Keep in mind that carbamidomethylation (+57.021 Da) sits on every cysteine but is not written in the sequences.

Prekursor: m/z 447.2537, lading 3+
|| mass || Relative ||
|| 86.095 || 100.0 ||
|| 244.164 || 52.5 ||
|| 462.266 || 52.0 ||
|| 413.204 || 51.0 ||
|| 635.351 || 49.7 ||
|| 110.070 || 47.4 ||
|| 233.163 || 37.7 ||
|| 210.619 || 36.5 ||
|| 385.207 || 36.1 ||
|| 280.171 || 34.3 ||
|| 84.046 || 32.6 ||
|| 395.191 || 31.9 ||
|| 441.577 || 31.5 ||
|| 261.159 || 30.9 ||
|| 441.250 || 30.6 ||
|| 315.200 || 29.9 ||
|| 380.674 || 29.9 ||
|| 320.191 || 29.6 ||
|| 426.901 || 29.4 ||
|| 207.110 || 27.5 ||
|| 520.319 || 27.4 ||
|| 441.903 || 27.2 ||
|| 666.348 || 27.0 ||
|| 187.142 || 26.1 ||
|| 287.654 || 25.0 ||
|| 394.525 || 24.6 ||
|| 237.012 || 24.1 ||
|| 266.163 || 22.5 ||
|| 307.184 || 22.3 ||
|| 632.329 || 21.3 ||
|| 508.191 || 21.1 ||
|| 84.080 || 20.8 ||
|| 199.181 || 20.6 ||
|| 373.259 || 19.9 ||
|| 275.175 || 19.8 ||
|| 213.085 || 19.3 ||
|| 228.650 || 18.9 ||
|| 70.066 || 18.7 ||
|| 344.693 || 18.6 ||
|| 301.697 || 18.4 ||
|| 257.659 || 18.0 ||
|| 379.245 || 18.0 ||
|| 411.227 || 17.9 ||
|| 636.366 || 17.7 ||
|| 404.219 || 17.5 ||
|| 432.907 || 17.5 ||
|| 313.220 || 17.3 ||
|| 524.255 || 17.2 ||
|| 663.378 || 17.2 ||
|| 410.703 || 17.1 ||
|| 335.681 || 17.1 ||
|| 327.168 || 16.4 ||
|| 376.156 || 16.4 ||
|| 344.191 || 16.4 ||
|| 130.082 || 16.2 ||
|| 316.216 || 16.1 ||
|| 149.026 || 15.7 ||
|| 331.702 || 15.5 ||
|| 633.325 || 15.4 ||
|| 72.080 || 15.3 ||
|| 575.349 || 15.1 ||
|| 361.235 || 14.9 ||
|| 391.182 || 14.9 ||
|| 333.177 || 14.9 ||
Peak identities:
70.066  immonium P
72.080  immonium V
84.080  immonium K-NH3
86.095  immonium L/I
110.070  immonium H
266.163  b2
280.171  b5-H2O 2+
327.168  PTQ internal
344.693  b6-NH3 2+
361.235  b3-H2O
373.259  y3
379.245  b3
441.250  parent-H2O 3+
441.577  parent-NH3 3+
520.319  y4
635.351  y5
Proposed sequence: HKIPTQDFVVR
Conf.: 99%
Chemical formula: C61H98N18O16; Share of listed intensity explained: 30%; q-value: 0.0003; Protein: Aspartyl aminopeptidase (L484_002684, W9S8L4); Precursor neutral mass: 1338.739 Da; Residues whose order the peaks leave open: H1-K2, P4-Q6, V9-R11

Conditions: Organism: Morus alba. The sample: material: suspension culture cells; extract: total protein, phenol extraction, tryptic digest. The digest was prepared with trypsin. Note that the data were acquired on 6550 iFunnel Q-TOF LC/MS with CID fragmentation.